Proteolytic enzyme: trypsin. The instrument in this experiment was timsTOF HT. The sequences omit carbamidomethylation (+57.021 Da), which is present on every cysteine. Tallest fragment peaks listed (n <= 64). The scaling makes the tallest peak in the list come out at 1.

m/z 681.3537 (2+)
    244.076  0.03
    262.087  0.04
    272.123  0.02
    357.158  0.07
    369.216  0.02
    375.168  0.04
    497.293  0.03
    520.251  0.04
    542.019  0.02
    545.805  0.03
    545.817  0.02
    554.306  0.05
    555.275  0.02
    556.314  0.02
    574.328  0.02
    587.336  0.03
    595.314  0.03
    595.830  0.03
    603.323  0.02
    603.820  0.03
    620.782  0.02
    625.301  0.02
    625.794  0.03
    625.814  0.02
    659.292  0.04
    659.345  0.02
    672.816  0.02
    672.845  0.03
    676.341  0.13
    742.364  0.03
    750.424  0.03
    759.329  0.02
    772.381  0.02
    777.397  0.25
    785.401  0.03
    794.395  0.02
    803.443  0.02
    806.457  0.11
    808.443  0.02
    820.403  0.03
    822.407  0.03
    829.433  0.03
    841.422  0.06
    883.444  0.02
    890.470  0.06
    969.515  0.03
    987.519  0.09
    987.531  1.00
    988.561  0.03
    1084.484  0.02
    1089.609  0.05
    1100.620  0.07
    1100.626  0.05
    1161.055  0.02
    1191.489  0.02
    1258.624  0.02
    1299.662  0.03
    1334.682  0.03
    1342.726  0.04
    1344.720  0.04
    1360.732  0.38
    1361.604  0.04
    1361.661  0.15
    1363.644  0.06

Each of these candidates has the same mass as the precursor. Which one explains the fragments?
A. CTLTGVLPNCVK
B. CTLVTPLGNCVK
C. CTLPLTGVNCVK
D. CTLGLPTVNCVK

Answer: C
b and y ions matched in the spectrum: 5 for A, 5 for B, 8 for C and 5 for D.

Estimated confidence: 99%
Marked peaks:
* 987.531 = y9
* 777.397 = y7
* 676.341 = y6
* 1100.620 = y10
* 357.158 = b3-H2O
* 890.470 = y8
* 520.251 = y4
* 262.087 = b2
* 375.168 = b3
* 672.845 = precursor-NH3^2
* 244.076 = b2-H2O
* 969.515 = y9-H2O
* 369.216 = int PLTG